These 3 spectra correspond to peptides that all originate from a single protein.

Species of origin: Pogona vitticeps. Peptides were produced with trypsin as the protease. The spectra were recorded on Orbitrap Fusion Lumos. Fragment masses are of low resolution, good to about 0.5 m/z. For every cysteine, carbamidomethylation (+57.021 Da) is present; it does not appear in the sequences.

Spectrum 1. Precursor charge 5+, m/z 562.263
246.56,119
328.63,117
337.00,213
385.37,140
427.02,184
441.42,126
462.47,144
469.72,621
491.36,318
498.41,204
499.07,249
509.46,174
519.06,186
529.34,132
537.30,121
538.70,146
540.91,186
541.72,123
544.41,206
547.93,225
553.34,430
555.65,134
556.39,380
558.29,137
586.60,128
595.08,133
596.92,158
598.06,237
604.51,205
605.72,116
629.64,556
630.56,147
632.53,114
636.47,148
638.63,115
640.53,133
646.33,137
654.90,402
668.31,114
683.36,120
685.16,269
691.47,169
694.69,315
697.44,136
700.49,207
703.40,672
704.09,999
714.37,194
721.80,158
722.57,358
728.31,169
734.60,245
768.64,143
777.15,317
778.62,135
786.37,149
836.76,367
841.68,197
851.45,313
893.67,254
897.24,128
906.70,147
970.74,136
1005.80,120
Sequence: YKM(+15.99)NFPAEEEFPDLTKHNNHMAK
Chance of being right: 99%
Annotation:
469.72 → y12+++
553.34 → b4+
654.90 → y11++
683.36 → b5-NH3+
700.49 → b5+
703.40 → y12++
714.37 → y6+
777.15 → y13++
841.68 → y14++
851.45 → y7+

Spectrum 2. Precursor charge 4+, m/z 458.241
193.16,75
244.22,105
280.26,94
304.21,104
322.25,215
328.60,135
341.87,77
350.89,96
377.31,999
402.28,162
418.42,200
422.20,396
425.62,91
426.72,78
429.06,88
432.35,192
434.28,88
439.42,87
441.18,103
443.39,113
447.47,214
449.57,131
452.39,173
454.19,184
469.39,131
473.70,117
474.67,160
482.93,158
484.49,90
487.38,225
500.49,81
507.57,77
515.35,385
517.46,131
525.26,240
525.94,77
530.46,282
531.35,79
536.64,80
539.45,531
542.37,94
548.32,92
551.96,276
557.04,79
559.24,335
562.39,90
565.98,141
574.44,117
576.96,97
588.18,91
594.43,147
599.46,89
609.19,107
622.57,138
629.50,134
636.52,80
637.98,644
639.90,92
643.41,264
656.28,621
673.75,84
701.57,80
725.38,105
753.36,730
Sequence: TGRSIKGYTLPPHCSR
Chance of being right: 99%
Annotation:
322.25 → b6++ or b9+++
350.89 → b7++
377.31 → y6++
402.28 → b4+
422.20 → y3+
432.35 → b8++
482.93 → b9++
484.49 → y8++
515.35 → b5+
539.45 → b10++
559.24 → y4+
565.98 → y9++
594.43 → y10++
636.52 → b12++
643.41 → b6+
656.28 → y5+
753.36 → y6+

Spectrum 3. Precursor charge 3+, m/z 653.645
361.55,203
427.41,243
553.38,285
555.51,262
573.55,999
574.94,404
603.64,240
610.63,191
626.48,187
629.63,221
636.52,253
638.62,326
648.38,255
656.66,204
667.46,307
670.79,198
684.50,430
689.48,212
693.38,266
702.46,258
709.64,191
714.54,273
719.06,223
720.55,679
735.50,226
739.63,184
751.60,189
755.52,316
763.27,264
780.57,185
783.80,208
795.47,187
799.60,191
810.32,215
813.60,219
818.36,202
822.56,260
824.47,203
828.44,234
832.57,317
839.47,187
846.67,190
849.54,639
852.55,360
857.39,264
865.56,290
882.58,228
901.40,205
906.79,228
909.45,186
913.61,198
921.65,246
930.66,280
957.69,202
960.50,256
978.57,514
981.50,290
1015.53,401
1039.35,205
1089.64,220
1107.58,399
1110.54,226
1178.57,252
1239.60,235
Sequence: YKMNFPAEEEFPDLTK
Chance of being right: 99%
Annotation:
573.55 → y5+
638.62 → y11++
684.50 → b5+
702.46 → y6-H2O+
720.55 → y6+
849.54 → y7+
852.55 → b7+
978.57 → y8+
981.50 → b8+
1089.64 → y9-H2O+
1107.58 → y9+
1110.54 → b9+
1178.57 → y10+
1239.60 → b10+

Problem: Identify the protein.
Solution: Creatine kinase M-type (CKM, A0A6J0T6F6).

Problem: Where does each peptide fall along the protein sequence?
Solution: YKMNFPAEEEFPDLTK (10-25), YKMNFPAEEEFPDLTKHNNHMAK (10-32), TGRSIKGYTLPPHCSR (133-148).

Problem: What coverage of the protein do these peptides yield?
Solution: The coverage comes to 39 of 381 residues, or 10%.